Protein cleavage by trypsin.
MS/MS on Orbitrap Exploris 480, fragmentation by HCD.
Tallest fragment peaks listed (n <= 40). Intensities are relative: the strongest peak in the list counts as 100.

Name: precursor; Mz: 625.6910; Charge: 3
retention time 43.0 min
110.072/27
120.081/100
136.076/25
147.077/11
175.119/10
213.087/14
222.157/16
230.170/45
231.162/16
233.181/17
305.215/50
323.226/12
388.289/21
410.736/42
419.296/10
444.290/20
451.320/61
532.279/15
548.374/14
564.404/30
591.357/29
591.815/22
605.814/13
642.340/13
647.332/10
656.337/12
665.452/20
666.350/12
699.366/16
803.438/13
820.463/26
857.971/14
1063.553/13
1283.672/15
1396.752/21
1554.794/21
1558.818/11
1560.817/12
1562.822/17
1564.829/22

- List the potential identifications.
  1) (tmtpro)-RFPDENFTLK(tmtpro) 99%

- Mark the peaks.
  120.081 -> imm. F, 451.320 -> y1+, 305.215 -> cleaved tag, 410.736 -> b4++, 564.404 -> y2+, 591.357 -> b2-NH3+, 820.463 -> b4+, 1396.752 -> y9-H2O+, 665.452 -> y3+, 231.162 -> b1++, 699.366 -> y9-NH3++, 532.279 -> b6++, 213.087 -> internal PD, 605.814 -> b7++, 803.438 -> b4-NH3+, 1063.553 -> b6+, 656.337 -> b8++, 647.332 -> b8-H2O++

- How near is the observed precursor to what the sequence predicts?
  Computed m/z 625.6922, giving -1.9 ppm error.

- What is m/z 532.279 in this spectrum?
  The ion b6++ gives the peak at m/z 532.279; it corresponds to the first 6 residues (RFPDEN), charge 2+.

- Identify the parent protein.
  Peptidyl-prolyl cis-trans isomerase F, mitochondrial (PPIF, P30405), residues 124 to 133.